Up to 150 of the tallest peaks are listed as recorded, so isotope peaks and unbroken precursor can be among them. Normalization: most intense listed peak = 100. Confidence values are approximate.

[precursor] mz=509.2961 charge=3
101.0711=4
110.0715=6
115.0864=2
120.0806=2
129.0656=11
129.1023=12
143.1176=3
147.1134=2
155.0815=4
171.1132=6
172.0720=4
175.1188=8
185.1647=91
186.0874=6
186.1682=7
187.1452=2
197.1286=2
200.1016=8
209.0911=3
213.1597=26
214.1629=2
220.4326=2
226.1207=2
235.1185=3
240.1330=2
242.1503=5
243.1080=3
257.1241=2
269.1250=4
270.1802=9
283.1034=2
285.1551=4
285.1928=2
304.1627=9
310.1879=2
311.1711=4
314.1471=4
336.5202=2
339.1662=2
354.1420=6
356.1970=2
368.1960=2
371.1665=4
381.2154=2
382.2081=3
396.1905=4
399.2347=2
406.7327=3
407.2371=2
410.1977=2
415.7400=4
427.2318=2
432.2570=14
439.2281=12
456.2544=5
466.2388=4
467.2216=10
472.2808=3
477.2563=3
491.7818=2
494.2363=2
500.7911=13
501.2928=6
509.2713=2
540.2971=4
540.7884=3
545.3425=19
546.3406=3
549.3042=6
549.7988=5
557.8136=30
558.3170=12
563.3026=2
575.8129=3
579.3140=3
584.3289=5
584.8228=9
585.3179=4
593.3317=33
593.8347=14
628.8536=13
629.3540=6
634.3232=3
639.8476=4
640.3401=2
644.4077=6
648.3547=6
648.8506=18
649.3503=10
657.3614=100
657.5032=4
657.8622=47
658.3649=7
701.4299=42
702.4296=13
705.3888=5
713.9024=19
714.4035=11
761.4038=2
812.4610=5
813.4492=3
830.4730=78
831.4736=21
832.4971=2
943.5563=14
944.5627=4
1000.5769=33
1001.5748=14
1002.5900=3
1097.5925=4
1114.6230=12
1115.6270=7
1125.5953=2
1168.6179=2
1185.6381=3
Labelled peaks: internal-GA-CO (101.0711); internal-GA (129.0656); internal-LG-CO (143.1176); internal-LG (171.1132); internal-NG (172.0720); y1 (175.1188); a2 (185.1647); internal-AN (186.0874); a2 isotope (186.1682); internal-GAA (200.1016); b2 (213.1597); b2 isotope (214.1629); internal-LGA (242.1503); internal-ANG (243.1080); internal-AAN (257.1241); b3 (270.1802); internal-NGI (285.1551); y2 (304.1627); internal-GAAN (314.1471); y7-H2O 2+ (406.7327); y7-H2O 2+ isotope (407.2371); y7 2+ (415.7400); y3 (432.2570); y8 2+ (472.2808); y9-H2O 2+ (491.7818); y9 2+ (500.7911); y9 2+ isotope (501.2928); y4 (545.3425); y4 isotope (546.3406); y10-NH3 2+ (549.3042); y10 2+ (557.8136); y10 2+ isotope (558.3170); y11-H2O 2+ (584.3289); y11-NH3 2+ (584.8228); y11 2+ (593.3317); y11 2+ isotope (593.8347); y12 2+ (628.8536); y12 2+ isotope (629.3540); y5 (644.4077); y13-H2O 2+ (648.3547); y13-NH3 2+ (648.8506); y13-NH3 2+ isotope (649.3503); y13 2+ (657.3614); y13 2+ isotope (657.8622); y13 2+ 2nd isotope (658.3649); y6 (701.4299); y6 isotope (702.4296); y14-NH3 2+ (705.3888); y14 2+ (713.9024); y14 2+ isotope (714.4035); y7-H2O (812.4610); y7-NH3 (813.4492); y7 (830.4730); y7 isotope (831.4736); y8 (943.5563); y8 isotope (944.5627); y9 (1000.5769); y9 isotope (1001.5748); y10-NH3 (1097.5925); y10 (1114.6230); y10 isotope (1115.6270)
Proposed sequence: VLGAANGIEGVLKER
Probability: 0.99
Also possible: nothing close
Chemical formula: C66H116N20O21
Calculated monoisotopic mass: 1524.8624 Da
Share of listed intensity explained: 83%
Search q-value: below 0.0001
Observed mass: 1524.866 Da

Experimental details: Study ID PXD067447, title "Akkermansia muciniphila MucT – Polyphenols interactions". Organism: Akkermansia muciniphila ATCC BAA-835. Recorded for this sample: strain: MucT (ATCC BAA-835); material: cells; medium: basal medium; treatment: vehicle control; time: 21 h. Protease used: trypsin. MS/MS on Orbitrap Exploris 480, fragmentation by HCD.